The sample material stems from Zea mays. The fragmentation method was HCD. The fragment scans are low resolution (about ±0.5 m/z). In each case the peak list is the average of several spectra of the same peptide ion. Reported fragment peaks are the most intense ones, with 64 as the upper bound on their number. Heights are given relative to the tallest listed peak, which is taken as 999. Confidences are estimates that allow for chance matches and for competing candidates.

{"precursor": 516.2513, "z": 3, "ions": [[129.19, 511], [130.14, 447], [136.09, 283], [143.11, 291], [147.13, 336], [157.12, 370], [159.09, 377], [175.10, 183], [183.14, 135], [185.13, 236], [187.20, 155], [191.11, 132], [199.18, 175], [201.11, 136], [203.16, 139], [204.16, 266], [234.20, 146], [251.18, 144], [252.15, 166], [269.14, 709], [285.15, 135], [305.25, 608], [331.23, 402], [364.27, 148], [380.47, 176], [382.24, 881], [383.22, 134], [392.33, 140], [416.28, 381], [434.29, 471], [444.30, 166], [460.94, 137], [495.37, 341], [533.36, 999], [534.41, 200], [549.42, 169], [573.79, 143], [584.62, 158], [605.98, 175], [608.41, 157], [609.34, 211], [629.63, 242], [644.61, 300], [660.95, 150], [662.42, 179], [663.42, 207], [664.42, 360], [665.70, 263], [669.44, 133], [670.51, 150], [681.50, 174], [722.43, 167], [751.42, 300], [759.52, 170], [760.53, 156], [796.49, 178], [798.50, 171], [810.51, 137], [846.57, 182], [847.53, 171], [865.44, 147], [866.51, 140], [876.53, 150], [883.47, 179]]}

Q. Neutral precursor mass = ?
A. Neutral mass = 3 × (m/z − 1.00728) = 1545.732 Da.

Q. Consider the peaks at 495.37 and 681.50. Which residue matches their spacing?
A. The gap is 186.13, which matches tryptophan (W), residue mass 186.08.

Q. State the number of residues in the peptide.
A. Peptide length = 13 residues.

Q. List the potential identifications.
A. MHILWDSMVETGK
Certainty: confident
Other candidates: none found

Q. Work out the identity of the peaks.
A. 533.36 = y5; 382.24 = b3; 269.14 = b2; 305.25 = y3; 129.19 = y1-H2O; 434.29 = y4; 159.09 = immonium W; 664.42 = y6; 495.37 = b4; 147.13 = y1; 751.42 = y7; 204.16 = y2; 663.42 = b5-H2O or b11-H2O++; 534.41 = y5 M+1; 883.47 = b7; 796.49 = b6; 681.50 = b5; 187.20 = y2-NH3; 364.27 = b3-H2O; 865.44 = b7-H2O; 251.18 = b2-H2O; 383.22 = b3 M+1

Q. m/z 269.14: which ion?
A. The peak at m/z 269.14 comes from b2, that is, the first 2 residues (MH), charge 1+.

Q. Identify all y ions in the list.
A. y1, y2, y3, y4, y5, y6 and y7.

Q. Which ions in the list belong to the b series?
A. b2, b3, b4, b5, b6 and b7.